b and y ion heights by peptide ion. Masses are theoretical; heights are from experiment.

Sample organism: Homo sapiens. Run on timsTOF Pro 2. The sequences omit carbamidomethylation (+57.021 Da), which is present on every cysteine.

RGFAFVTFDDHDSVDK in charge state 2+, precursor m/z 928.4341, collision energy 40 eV
361.21=652 [y3]
432.24=721 [b4]
448.24=943 [y4]
678.37=139 [b6]
700.33=444 [y6]
815.35=638 [y7]
1041.52=833 [b9]
1178.50=486 [y10]
1293.60=999 [b11]

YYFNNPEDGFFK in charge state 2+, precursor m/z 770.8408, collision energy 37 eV
294.18=742 [y2]
327.13=999 [b2]
441.25=181 [y3]
474.20=247 [b3]
498.27=571 [y4]
588.25=542 [b4]
613.30=514 [y5]
702.29=904 [b5]
839.39=913 [y7]
953.44=847 [y8]
1067.48=457 [y9]
1214.55=599 [y10]

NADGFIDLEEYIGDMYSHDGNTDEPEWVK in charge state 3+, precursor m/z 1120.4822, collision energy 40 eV
301.11=648 [b3]
358.14=999 [b4]
505.20=648 [b5]
618.29=505 [b6]
658.36=812 [y5]
713.82=483 [y12++]
733.32=494 [b7]
846.40=999 [b8]
904.38=977 [y15++]
975.44=790 [b9]
990.41=593 [y17++]
1046.95=318 [y18++]
1104.48=351 [b10]
1117.52=220 [y9]
1128.48=406 [y19++]
1193.00=604 [y20++]
1257.52=680 [y21++]
1314.07=680 [y22++]
1351.55=494 [b24++]
1371.58=714 [y23++]
1380.63=329 [b12]
1428.12=296 [y24++]
1437.65=220 [b13]
1530.17=582 [y26++]
1587.68=110 [y27++]

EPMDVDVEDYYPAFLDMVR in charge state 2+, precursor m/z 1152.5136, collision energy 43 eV
473.17=999 [b4]
520.25=322 [y4]
572.24=366 [b5]
633.34=688 [y5]
687.27=655 [b6]
786.33=488 [b7]
915.38=843 [b8]
948.50=389 [y8]
1111.56=611 [y9]
1193.47=355 [b10]
1274.62=122 [y10]
1356.53=677 [b11]
1389.65=100 [y11]

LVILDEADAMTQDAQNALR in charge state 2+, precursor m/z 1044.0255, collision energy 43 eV
326.24=378 [b3]
359.24=252 [y3]
439.33=204 [b4]
473.28=999 [y4]
554.35=514 [b5]
601.34=514 [y5]
672.38=485 [y6]
683.40=776 [b6]
754.43=659 [b7]
787.41=786 [y7]
869.46=388 [b8]
915.46=718 [y8]
940.50=951 [b9]
1016.51=766 [y9]
1071.54=805 [b10]
1147.55=271 [y10]
1218.59=689 [y11]
1333.62=446 [y12]
1404.65=437 [y13]
1648.72=659 [y15]

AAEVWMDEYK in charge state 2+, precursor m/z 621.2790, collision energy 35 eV
272.12=393 [b3]
310.18=999 [y2]
439.22=761 [y3]
554.25=786 [y4]
557.27=369 [b5]
685.29=753 [y5]
688.31=336 [b6]
871.37=311 [y6]
970.43=319 [y7]
1099.48=549 [y8]
1170.51=164 [y9]

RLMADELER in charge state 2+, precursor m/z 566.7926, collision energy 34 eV
417.25=371 [y3]
472.27=548 [b4]
546.29=999 [y4]
587.30=462 [b5]
661.32=308 [y5]
716.34=171 [b6]
732.35=537 [y6]
829.42=428 [b7]
863.39=183 [y7]
958.47=303 [b8]
976.48=205 [y8]

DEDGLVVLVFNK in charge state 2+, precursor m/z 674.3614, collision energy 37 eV
417.13=999 [b4]
507.29=126 [y4]
620.38=572 [y5]
629.28=262 [b6]
719.45=504 [y6]
818.51=320 [y7]
931.60=572 [y8]
988.62=281 [y9]

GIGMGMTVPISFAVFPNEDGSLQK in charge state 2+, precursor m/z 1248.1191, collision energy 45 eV
275.17=643 [y2]
416.20=758 [b5]
532.31=999 [y5]
547.24=700 [b6]
648.28=528 [b7]
747.35=551 [b8]
776.38=746 [y7]
987.47=609 [y9]
1134.54=448 [y10]
1233.61=459 [y11]
1304.65=103 [y12]
1361.70=333 [b14]
1451.72=287 [y13]
1508.76=103 [b15]
1538.75=310 [y14]